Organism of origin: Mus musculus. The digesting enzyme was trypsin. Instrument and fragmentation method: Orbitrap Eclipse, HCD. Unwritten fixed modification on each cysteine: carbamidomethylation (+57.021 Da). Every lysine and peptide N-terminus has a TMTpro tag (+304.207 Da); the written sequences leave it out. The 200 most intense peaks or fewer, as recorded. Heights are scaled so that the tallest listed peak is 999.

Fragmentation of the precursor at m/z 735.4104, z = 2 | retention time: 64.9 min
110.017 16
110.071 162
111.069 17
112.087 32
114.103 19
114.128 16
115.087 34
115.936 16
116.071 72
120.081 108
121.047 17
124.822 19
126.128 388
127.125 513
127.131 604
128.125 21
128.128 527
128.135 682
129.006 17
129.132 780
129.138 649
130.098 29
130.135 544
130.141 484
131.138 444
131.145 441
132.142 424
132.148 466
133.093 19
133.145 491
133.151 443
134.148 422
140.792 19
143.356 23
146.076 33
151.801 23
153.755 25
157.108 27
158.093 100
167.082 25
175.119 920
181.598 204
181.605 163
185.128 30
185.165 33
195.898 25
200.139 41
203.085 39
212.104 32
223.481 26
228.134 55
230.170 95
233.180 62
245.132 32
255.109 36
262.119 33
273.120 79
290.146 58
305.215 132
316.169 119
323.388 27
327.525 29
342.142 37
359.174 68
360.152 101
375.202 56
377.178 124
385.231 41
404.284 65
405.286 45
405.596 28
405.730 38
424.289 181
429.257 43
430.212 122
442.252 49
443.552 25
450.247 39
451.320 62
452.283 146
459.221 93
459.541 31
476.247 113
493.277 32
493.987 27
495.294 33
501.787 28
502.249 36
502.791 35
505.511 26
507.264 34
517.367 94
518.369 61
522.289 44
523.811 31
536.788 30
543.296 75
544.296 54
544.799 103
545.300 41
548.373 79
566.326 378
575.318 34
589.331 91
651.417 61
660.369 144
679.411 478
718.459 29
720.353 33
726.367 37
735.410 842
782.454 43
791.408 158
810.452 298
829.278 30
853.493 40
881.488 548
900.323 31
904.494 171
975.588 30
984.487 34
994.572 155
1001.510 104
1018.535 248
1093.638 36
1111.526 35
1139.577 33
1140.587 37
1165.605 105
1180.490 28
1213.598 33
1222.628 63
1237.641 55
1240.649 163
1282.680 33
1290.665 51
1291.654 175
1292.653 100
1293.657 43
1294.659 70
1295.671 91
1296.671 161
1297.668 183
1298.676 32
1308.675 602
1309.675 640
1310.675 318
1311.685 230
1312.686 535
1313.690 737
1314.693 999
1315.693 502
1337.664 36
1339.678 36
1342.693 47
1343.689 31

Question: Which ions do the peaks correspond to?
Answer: Imm-R-NH3 112.087 | Imm-F 120.081 | tag reporter 126.128 | tag reporter 127.125 | tag reporter 127.131 | tag reporter 128.125 | tag reporter 128.128 | tag reporter 128.135 | tag reporter 129.132 | tag reporter 129.138 | tag reporter 130.135 | tag reporter 130.141 | tag reporter 131.138 | tag reporter 131.145 | tag reporter 132.142 | tag reporter 132.148 | tag reporter 133.145 | tag reporter 133.151 | tag reporter 134.148 | y1-H2O+ 157.108 | y1-NH3+ 158.093 | y1+ 175.119 | y2-NH3+ 273.120 | y2+ 290.146 | intact tag 305.215 | internal-LMA 316.169 | internal-NLM 359.174 | y3-NH3+ 360.152 | y3+ 377.178 | a1+ 424.289 | internal-LMAI 429.257 | internal-NLMA 430.212 | b1+ 452.283 | y4-NH3+ 459.221 | y4+ 476.247 | b2+ 566.326 | y5+ 589.331 | a3+ 651.417 | y6+ 660.369 | b3+ 679.411 | prec++ 735.410 | a4+ 782.454 | y7+ 791.408 | b4+ 810.452 | a5+ 853.493 | b5+ 881.488 | y8+ 904.494 | b6+ 994.572 | y9-NH3+ 1001.510 | y9+ 1018.535 | b7+ 1093.638

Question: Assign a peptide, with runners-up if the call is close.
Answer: FNLMAIVSDR (prob. 0.99)

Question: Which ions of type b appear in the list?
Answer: b1, b2, b3, b4, b5, b6 and b7.

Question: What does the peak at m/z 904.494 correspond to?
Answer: m/z 904.494 is assigned as y8+, that is, the last 8 residues (LMAIVSDR), charge 1+.

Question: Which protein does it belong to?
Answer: Ubiquitin carboxyl-terminal hydrolase isozyme L5 (Uchl5, Q9WUP7), residues 218 to 227.

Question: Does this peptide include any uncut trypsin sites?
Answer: The peptide contains none.